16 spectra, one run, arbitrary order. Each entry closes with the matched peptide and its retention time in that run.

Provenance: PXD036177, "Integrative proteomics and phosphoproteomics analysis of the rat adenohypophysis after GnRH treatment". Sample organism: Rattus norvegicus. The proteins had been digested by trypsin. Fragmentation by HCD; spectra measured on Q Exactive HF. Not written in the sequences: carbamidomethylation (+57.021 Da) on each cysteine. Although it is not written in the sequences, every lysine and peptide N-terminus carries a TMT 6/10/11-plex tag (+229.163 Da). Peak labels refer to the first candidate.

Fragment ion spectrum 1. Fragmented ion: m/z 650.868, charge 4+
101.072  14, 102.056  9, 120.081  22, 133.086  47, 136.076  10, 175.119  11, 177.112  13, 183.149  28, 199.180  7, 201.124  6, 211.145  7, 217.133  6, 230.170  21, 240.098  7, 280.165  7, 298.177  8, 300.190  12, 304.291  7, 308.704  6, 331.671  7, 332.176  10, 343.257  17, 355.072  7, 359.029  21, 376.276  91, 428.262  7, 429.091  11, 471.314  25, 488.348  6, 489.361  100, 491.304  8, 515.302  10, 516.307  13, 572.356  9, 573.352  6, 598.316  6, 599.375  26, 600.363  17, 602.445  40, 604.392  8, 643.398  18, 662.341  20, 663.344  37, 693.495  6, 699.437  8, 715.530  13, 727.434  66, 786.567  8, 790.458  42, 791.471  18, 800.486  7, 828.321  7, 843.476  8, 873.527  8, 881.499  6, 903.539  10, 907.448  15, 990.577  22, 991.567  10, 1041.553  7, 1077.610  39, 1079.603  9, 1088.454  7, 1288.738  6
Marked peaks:
101.072 immonium Q
102.056 immonium E
230.170 tag ion
343.257 b1
376.276 y1
471.314 b2
489.361 y2
599.375 b3
602.445 y3
699.437 a4
715.530 y4
727.434 b4
786.567 y5
881.499 b6
Shortlist:
#1 LQQQPGCTAEETLEALILK (prob. 0.99)
Recorded at 54.7 min

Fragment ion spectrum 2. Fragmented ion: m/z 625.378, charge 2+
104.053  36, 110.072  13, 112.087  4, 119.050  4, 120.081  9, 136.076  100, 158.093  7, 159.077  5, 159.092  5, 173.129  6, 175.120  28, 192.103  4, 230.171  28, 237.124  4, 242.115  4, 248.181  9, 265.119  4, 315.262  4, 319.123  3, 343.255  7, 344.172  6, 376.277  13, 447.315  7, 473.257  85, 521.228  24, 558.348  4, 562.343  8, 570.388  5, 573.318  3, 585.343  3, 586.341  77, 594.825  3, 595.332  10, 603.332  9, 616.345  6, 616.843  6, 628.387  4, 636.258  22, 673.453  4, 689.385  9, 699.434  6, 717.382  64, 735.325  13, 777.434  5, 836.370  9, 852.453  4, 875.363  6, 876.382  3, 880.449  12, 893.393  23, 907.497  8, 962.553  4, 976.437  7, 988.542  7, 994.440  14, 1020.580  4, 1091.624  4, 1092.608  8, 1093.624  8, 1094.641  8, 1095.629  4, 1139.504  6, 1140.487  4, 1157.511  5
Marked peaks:
112.087 immonium R-NH3
136.076 immonium Y
158.093 y1-NH3
175.120 y1
230.171 tag ion
315.262 a1
343.255 b1
570.388 b3
907.497 y8
962.553 b7
Shortlist:
#1 LNLYAASLR (prob. 0.90)
Recorded at 43.4 min

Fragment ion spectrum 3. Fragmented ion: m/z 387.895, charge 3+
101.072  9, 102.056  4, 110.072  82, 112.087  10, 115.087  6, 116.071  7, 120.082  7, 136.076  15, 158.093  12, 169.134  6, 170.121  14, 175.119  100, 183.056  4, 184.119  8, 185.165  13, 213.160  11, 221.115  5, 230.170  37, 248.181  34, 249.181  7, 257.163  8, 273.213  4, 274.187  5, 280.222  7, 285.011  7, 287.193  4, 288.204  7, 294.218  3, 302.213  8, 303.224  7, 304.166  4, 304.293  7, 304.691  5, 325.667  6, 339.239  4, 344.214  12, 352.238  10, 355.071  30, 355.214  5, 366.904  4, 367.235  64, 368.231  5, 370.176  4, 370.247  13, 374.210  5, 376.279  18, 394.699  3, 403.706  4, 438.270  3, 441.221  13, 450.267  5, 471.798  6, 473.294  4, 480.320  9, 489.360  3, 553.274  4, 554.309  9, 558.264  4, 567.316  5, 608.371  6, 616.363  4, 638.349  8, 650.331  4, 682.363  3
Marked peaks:
101.072 immonium Q
102.056 immonium E
110.072 immonium H
112.087 immonium R-NH3
158.093 y1-NH3
175.119 y1
184.119 b1²⁺
221.115 y3²⁺
230.170 tag ion
304.166 y2
304.691 b3²⁺
339.239 a1
367.235 b1
441.221 y3
480.320 b2
554.309 y4
608.371 b3
682.363 y5
Shortlist:
#1 HLQIHER (prob. 0.98)
Recorded at 10.8 min

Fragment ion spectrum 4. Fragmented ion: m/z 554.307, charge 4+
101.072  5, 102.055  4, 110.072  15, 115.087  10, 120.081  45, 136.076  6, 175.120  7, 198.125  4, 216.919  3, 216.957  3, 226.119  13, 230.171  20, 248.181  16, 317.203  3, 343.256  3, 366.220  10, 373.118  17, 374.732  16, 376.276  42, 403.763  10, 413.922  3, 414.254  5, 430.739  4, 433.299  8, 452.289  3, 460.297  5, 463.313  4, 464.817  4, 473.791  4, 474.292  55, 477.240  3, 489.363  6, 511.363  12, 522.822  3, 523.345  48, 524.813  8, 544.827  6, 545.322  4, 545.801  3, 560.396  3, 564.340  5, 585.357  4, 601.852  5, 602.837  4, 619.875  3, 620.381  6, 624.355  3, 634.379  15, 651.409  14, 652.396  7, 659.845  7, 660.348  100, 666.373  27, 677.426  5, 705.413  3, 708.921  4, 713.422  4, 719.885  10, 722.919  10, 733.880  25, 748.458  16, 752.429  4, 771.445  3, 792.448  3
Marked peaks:
101.072 immonium Q
120.081 immonium F
198.125 int(PQ-CO)
226.119 int(PQ)
230.171 tag ion
366.220 y4-NH3²⁺
373.118 int(PCD)
374.732 y4²⁺
376.276 y1
474.292 b4²⁺
477.240 b2
522.822 b5²⁺
523.345 y2
602.837 b6²⁺
634.379 y3-NH3
651.409 y3
660.348 b7²⁺
733.880 b8²⁺
748.458 y4
Shortlist:
#1 CSLKPCDFPQFK (prob. 0.99)
Recorded at 42.5 min

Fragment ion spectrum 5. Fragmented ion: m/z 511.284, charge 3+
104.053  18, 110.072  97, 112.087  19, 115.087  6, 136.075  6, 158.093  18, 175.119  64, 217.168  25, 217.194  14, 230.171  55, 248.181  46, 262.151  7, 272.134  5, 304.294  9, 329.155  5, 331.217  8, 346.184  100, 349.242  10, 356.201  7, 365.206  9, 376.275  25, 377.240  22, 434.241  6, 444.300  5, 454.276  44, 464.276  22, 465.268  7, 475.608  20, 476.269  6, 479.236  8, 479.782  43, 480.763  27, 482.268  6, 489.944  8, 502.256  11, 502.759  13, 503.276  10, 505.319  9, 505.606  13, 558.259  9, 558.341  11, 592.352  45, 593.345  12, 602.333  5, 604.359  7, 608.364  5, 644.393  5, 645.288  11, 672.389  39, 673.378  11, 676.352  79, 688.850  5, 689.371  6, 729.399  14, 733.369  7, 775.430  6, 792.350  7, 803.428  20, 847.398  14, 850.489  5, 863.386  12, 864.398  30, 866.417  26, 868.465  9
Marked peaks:
104.053 immonium M
110.072 immonium H
230.171 tag ion
331.217 b1
356.201 y4-H2O²⁺
365.206 y4²⁺
376.275 y1
444.300 b2
479.236 y6-NH3²⁺
505.319 y2
505.606 precursor-NH3³⁺
558.341 b3
592.352 y3
644.393 a4
672.389 b4
729.399 y4
775.430 a5
803.428 b5
Shortlist:
#1 TLNNMHSEK (prob. 0.99)
Looks chimeric with: FSPDGNR, 2+, precursor 511.27. Ions: y1 175.119, y3 346.184, y5 558.259, b4 676.352, b5 733.369
Recorded at 17.4 min

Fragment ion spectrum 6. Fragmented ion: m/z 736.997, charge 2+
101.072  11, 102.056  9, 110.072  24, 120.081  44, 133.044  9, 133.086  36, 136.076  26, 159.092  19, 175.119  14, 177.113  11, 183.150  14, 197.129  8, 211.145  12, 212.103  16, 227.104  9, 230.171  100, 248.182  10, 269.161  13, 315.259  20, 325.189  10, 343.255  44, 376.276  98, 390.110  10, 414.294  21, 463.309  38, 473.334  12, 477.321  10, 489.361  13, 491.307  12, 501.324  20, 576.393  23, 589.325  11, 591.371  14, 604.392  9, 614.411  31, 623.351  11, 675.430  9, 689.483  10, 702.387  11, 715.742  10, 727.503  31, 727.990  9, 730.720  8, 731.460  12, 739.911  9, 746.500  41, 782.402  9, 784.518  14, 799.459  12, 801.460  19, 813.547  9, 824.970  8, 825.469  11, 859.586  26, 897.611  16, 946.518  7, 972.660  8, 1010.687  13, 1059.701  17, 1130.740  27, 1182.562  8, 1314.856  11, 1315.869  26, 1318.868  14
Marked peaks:
230.171 tag ion
315.259 a1
343.255 b1
376.276 y1
414.294 b2
463.309 y2
473.334 a3
501.324 b3
576.393 y3
614.411 b4
689.483 y4
727.503 b5
727.990 precursor-H2O²⁺
746.500 y5
784.518 b6
859.586 y6
897.611 b7
972.660 y7
1010.687 b8
1059.701 y8
1130.740 y9
Shortlist:
#1 IASLLGLLSK (prob. 0.99)
Recorded at 56.7 min

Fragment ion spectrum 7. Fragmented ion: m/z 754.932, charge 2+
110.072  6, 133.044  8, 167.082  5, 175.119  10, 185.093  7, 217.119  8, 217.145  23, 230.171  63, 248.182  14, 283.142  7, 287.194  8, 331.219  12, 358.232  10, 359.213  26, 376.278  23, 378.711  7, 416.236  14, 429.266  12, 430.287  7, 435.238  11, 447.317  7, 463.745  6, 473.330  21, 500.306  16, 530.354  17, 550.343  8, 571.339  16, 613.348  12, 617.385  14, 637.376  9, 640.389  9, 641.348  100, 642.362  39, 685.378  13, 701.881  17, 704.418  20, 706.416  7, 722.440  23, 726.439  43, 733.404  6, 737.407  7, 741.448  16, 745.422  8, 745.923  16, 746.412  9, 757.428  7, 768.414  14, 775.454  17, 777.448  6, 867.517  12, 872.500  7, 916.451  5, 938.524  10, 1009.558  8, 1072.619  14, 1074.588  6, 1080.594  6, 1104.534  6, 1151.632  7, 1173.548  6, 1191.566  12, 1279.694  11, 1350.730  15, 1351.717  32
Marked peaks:
230.171 tag ion
287.194 b1
358.232 b2
376.278 y1
429.266 b3
500.306 b4
550.343 y3
571.339 b5
637.376 y4
741.448 b7
745.923 precursor-H2O²⁺
746.412 precursor-NH3²⁺
768.414 y5
872.500 b8
938.524 y7
1009.558 y8
1080.594 y9
1151.632 y10
Shortlist:
#1 GAAAAAVMSSSK (prob. 0.99)
Recorded at 28.8 min

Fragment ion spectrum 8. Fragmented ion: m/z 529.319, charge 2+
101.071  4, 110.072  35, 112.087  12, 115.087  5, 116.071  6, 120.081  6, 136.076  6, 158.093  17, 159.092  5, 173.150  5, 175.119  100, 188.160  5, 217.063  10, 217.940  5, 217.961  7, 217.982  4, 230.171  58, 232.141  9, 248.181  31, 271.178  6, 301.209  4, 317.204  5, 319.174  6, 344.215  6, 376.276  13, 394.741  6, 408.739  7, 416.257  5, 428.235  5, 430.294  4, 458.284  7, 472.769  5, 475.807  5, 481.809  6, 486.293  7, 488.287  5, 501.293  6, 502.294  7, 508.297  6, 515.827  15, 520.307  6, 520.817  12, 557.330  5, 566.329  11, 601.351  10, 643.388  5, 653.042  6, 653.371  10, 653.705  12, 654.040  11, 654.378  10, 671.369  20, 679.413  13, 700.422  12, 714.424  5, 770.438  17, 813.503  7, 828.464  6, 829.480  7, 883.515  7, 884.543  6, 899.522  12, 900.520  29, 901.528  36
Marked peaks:
112.087 immonium R-NH3
158.093 y1-NH3
175.119 y1
230.171 tag ion
271.178 y2-NH3
344.215 b1
458.284 a3
486.293 b3
520.307 precursor-H2O²⁺
557.330 b4
643.388 y6
671.369 b5
714.424 y7
770.438 b6
883.515 b7
Shortlist:
#1 NAAANVLR (prob. 0.99)
Recorded at 20.0 min

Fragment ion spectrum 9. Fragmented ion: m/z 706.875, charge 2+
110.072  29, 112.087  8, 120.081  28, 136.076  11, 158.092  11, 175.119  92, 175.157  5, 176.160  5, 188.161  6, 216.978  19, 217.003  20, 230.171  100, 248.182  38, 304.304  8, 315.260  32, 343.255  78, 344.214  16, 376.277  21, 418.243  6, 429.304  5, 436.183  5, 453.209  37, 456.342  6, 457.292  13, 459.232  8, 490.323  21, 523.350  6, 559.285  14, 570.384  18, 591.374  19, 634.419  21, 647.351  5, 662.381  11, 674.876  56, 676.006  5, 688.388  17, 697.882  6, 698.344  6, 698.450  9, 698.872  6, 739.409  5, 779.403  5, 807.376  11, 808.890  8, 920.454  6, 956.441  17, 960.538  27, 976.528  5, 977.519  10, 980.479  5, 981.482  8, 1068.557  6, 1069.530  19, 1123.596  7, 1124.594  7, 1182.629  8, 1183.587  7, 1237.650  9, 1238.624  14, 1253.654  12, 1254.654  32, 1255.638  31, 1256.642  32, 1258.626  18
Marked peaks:
112.087 immonium R-NH3
120.081 immonium F
136.076 immonium Y
158.092 y1-NH3
175.119 y1
230.171 tag ion
344.214 b1
429.304 a2
436.183 y3-NH3
453.209 y3
457.292 b2
570.384 b3
698.450 b4
956.441 y7
960.538 b6
1069.530 y8
1123.596 b7
1124.594 b7 iso1
1238.624 b8
Shortlist:
#1 NLLQFDYDR (prob. 0.99)
Recorded at 43.8 min

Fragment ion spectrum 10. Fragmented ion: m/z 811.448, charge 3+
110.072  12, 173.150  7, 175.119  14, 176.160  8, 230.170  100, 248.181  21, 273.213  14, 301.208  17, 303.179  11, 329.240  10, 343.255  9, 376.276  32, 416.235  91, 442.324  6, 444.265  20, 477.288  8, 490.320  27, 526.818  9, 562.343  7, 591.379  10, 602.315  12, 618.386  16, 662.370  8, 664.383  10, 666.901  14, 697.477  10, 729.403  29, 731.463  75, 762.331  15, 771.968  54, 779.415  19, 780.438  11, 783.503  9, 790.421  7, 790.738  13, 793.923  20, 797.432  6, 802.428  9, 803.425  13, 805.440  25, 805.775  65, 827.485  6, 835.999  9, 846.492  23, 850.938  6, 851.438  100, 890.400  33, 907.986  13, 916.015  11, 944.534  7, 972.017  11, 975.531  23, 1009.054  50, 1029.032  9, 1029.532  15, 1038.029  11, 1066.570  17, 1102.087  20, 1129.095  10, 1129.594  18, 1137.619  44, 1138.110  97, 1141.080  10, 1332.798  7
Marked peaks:
230.170 tag ion
273.213 a1
301.208 b1
376.276 y1
416.235 b2
490.320 y2
602.315 b3
618.386 y3
666.901 y7²⁺
729.403 b8²⁺
731.463 y4
771.968 y9²⁺
793.923 b9²⁺
805.440 precursor-H2O³⁺
805.775 precursor-NH3³⁺
827.485 y10-NH3²⁺
835.999 y10²⁺
846.492 y5
851.438 b10²⁺
890.400 b5
907.986 b11²⁺
916.015 y11²⁺
972.017 b12²⁺
975.531 y6
1009.054 y12²⁺
1029.032 b13²⁺
1029.532 b13²⁺ iso1
1066.570 y13²⁺
1332.798 y7
Shortlist:
#1 ADWCQPLKEDLQNK (prob. 0.99)
Recorded at 42.7 min

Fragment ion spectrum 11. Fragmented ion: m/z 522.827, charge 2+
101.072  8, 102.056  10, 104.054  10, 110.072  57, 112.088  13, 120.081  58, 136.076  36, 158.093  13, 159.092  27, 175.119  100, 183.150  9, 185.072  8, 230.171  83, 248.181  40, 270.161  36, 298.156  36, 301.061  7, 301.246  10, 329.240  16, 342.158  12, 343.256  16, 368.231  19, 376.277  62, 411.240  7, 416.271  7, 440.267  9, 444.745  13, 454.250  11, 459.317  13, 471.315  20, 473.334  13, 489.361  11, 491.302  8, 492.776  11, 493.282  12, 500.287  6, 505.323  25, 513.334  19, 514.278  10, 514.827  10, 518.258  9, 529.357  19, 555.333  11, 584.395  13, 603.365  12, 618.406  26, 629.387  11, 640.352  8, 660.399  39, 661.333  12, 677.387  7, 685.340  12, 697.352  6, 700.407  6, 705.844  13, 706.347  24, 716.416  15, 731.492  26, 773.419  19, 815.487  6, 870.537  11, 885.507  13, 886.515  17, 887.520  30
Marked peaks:
104.054 immonium M
112.088 immonium R-NH3
158.093 y1-NH3
175.119 y1
230.171 tag ion
301.246 a1
329.240 b1
368.231 y3-NH3
416.271 b2
529.357 b3
629.387 y5
660.399 b4
716.416 y6
870.537 b6
Shortlist:
#1 VSLMPLR (prob. 0.95)
Recorded at 42.1 min

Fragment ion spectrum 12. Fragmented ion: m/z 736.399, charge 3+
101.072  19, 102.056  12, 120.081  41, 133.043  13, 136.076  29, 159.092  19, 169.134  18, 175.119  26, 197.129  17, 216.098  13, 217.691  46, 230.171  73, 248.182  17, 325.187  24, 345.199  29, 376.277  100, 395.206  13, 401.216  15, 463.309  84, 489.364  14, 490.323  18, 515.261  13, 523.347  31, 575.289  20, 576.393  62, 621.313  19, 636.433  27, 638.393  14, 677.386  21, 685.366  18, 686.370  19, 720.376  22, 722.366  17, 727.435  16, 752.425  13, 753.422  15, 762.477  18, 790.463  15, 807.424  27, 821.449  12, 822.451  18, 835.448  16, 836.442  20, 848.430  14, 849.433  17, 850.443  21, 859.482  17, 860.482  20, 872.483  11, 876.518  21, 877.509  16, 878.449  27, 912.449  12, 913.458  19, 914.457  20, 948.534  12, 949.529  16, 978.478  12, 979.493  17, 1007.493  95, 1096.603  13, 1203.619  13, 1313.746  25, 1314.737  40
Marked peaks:
101.072 immonium Q
102.056 immonium E
120.081 immonium F
159.092 immonium W
230.171 tag ion
325.187 int(PVQ)
345.199 b1
376.277 y1
463.309 y2
576.393 y3
621.313 b3
720.376 b4
762.477 y4
807.424 b5
859.482 y5-NH3
876.518 y5
878.449 b6
979.493 a7
1007.493 b7
1203.619 b9
Shortlist:
#1 DFEVSAEPVQNWLSK (prob. 0.99)
Recorded at 48.9 min

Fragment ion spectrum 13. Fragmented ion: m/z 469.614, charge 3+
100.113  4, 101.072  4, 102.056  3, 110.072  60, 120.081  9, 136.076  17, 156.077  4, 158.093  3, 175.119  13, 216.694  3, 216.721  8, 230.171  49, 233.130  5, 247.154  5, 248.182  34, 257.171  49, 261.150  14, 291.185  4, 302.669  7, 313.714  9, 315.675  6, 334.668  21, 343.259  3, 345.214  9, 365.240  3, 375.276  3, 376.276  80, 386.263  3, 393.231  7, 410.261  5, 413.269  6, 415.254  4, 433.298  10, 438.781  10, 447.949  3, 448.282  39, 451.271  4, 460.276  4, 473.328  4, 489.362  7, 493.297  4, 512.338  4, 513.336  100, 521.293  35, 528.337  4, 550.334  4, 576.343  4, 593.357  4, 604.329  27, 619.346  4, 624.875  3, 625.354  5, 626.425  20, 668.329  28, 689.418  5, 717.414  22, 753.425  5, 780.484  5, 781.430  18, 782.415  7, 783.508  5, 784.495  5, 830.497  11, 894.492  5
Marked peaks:
101.072 immonium Q
110.072 immonium H
136.076 immonium Y
230.171 tag ion
257.171 y2²⁺
313.714 y3²⁺
365.240 a1
376.276 y1
393.231 b1
448.282 precursor-CH4SO³⁺
493.297 a2
513.336 y2
521.293 b2
604.329 b3-CH4SO
626.425 y3
668.329 b3
717.414 b4-CH4SO
830.497 b5-CH4SO
894.492 b5
Shortlist:
#1 YQM[+15.9949]IIHK (prob. 0.99)
Recorded at 27.6 min

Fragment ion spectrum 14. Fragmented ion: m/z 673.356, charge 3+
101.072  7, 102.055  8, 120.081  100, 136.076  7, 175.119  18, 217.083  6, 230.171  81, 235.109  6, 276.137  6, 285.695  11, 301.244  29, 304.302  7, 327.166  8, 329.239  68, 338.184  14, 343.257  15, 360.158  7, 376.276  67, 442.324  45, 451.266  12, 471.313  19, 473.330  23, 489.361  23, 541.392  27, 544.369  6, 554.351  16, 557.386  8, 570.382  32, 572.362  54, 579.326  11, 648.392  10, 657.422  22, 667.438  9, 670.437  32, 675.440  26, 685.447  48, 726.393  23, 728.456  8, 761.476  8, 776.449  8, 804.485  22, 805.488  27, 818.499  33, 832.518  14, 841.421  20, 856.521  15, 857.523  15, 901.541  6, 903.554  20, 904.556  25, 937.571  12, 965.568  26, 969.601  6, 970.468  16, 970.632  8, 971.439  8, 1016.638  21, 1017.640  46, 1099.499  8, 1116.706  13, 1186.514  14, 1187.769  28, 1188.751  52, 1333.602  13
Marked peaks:
101.072 immonium Q
102.055 immonium E
120.081 immonium F
136.076 immonium Y
175.119 y1
230.171 tag ion
338.184 y2
343.257 b1
451.266 y3
471.313 b2
544.369 a3
554.351 b3-H2O
572.362 b3
579.326 y4
667.438 b4-H2O
685.447 b4
726.393 y5
832.518 b5
841.421 y6
901.541 b6-H2O
970.468 y7
1099.499 y8
1333.602 y10
Shortlist:
#1 IQTIFSEEDFQLYR (prob. 0.99)
Looks chimeric with: VLVEWLK, 2+, precursor 672.94. Ions: y1 376.276, b2 442.324, y2 489.361, b3 541.392, b4 670.437, y3 675.440, y4 804.485, y5 903.554, b6 969.601, y6 1016.638
Recorded at 50.2 min

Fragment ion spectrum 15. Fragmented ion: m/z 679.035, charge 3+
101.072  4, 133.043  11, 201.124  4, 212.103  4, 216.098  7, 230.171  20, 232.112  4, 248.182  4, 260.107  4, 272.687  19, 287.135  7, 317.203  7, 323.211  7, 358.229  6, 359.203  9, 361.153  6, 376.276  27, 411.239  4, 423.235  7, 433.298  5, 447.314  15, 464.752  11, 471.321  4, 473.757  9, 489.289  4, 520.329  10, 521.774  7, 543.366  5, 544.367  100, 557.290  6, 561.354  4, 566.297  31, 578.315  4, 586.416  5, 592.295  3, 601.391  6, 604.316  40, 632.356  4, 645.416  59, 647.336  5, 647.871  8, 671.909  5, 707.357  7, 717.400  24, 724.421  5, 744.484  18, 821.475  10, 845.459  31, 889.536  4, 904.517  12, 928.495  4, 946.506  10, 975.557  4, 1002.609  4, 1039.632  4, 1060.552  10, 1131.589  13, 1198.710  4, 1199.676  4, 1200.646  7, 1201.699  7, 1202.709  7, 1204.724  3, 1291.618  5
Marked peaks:
101.072 immonium Q
133.043 immonium C(cam)
201.124 int(VT)
216.098 int(TN)
230.171 tag ion
232.112 int(CV-CO)
260.107 int(CV)
272.687 y3²⁺
287.135 int(TNA)
323.211 y4²⁺
361.153 int(CVT)
376.276 y1
447.314 y2
489.289 b3
544.367 y3
604.316 b4
645.416 y4
717.400 b5
744.484 y5
845.459 b6
904.517 y6
928.495 b7-H2O
946.506 b7
975.557 y7
1060.552 b8
1131.589 b9
1291.618 b10
Shortlist:
#1 TSADLQTNACVTPAK (prob. 0.98)
Looks chimeric with: GQYECSCTPGFSGK, 3+, precursor 679.33. Ions: y2 433.298, y3 520.329, b3 578.315, b4 707.357, y5 724.421, y6 821.475
Recorded at 29.1 min

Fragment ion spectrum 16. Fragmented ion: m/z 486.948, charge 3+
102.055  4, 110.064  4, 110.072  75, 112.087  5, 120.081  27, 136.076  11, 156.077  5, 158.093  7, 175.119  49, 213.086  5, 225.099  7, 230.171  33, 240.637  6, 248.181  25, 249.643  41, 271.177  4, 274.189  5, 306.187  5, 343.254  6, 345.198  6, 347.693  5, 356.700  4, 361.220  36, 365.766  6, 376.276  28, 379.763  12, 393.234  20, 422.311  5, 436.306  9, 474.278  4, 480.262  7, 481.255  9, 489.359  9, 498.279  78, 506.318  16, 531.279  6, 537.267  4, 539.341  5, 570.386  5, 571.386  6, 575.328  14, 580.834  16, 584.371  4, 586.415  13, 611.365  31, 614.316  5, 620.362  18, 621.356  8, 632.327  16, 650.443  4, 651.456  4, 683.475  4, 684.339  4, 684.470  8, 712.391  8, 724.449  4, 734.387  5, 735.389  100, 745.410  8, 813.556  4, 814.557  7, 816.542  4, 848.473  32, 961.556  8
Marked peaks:
110.072 immonium H
112.087 immonium R-NH3
136.076 immonium Y
158.093 y1-NH3
175.119 y1
225.099 int(HS)
230.171 tag ion
240.637 y4-H2O²⁺
249.643 y4²⁺
274.189 y2
306.187 y5²⁺
361.220 y3
393.234 b1
481.255 y4-NH3
498.279 y4
506.318 b2
611.365 y5
620.362 b3
724.449 y6
735.389 b4
848.473 b5
961.556 b6
Shortlist:
#1 YLNDLIHSVR (prob. 0.99)
Recorded at 43.6 min